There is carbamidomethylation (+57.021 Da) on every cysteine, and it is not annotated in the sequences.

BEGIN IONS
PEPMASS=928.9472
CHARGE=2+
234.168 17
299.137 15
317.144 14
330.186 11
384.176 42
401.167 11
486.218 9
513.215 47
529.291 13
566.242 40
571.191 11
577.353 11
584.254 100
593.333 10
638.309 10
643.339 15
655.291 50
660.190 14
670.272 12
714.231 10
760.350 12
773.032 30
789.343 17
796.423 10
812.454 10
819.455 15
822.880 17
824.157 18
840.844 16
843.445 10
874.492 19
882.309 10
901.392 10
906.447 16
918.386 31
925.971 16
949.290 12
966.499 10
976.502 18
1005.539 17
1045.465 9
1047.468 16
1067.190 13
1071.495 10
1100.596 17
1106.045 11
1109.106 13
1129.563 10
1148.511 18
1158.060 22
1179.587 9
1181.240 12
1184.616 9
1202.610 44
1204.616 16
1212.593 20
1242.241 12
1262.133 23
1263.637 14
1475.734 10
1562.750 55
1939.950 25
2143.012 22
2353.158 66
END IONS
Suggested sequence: (+26)-VEEEAAPSIFDEPLER
Estimated confidence: 40%
Lower-ranked matches: nothing close
Ion assignments:
643.339 y5+
1202.610 y10+
384.176 b3+ +(+26)-VEE
513.215 b4+ +E
584.254 b5+ +A
655.291 b6+ +A
566.242 b5-H2O+
401.167 int(EEAA)

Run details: Sample species: Homo sapiens. Digestion: trypsin. Acquisition instrument: timsTOF Pro. Peaks come from MaxQuant's processed lists, in which most multiply charged fragments are given as 1+.